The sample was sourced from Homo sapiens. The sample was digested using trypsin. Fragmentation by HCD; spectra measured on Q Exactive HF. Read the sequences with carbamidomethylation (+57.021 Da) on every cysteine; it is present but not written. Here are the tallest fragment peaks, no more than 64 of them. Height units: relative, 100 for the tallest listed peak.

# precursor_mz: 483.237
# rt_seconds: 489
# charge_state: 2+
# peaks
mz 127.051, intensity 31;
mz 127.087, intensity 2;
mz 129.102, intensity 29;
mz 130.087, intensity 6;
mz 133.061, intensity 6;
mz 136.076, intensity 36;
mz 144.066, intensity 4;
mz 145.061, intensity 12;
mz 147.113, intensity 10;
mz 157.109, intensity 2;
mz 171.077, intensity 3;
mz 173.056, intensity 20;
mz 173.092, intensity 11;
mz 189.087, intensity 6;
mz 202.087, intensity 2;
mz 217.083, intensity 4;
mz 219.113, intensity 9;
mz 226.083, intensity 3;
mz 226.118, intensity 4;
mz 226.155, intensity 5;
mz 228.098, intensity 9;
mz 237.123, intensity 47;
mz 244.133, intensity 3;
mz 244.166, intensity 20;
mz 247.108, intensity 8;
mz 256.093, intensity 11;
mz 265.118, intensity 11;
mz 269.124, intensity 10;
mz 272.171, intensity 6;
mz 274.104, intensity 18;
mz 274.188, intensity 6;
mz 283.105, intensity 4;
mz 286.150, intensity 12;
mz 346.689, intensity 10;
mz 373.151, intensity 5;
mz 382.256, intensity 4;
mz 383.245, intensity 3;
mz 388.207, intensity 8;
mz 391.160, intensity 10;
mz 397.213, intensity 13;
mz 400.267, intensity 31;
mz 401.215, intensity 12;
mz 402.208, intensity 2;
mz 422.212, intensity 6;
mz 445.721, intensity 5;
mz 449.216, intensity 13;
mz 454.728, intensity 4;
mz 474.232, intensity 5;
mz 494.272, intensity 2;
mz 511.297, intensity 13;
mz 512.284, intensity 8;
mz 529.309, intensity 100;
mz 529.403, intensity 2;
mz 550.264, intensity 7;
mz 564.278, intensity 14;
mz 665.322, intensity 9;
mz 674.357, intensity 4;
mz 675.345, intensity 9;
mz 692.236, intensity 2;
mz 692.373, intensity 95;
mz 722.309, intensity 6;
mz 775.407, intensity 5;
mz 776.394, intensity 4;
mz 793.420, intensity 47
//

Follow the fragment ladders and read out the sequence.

For the precursor at m/z 483.237 in charge state 2+, the neutral mass is 964.459 Da.

We read the y series from the C-terminus, starting from water plus a proton (19.018):
y1 147.113: +128.095 = K
y2 244.166: +97.053 = P
y3 400.267: +156.101 = R
y4 529.309: +129.042 = E
y5 692.373: +163.064 = Y
y6 793.420: +101.047 = T
What remains between the final y ion and the whole peptide (MH+)? 172.05 = a gap that could be D + G

The b series goes from the N-terminus, and its starting value is a proton (1.007):
b2 173.056: +172.049 = a gap that could be D + G
b3 274.104: +101.048 = T
b 722.309: +448.205 = a stretch of undetermined residues
Gap between the last b ion and the whole peptide (MH+, less water): 225.15 = a gap that could be K + P

Together the steps give [gap 172.049]TYERPK, with each open stretch written as its mass.

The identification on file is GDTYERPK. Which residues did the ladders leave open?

172.049 Da is GD, whose residues add up to 172.048.
Whole peptide: calculated 964.461 Da, measured 964.459.

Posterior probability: 99%
Peak annotations:
529.309 → y4
692.373 → y5
793.420 → y6
237.123 → internal-TY-CO
136.076 → imm(Y)
400.267 → y3
129.102 → y1-H2O
244.166 → y2
173.056 → b2
274.104 → b3
449.216 → internal-YER
511.297 → y4-H2O
397.213 → y6++
145.061 → a2
286.150 → internal-ER
265.118 → internal-TY
256.093 → b3-H2O
346.689 → y5++
147.113 → y1
675.345 → y5-NH3
388.207 → y6-H2O++
247.108 → internal-TY-H2O
512.284 → y4-NH3
550.264 → internal-TYER
722.309 → b6
189.087 → internal-DT-CO
130.087 → y1-NH3
474.232 → prec-H2O++
226.155 → y2-H2O
775.407 → y6-H2O
445.721 → y7-H2O++
674.357 → y5-H2O
217.083 → internal-DT
776.394 → y6-NH3
382.256 → y3-H2O
454.728 → y7++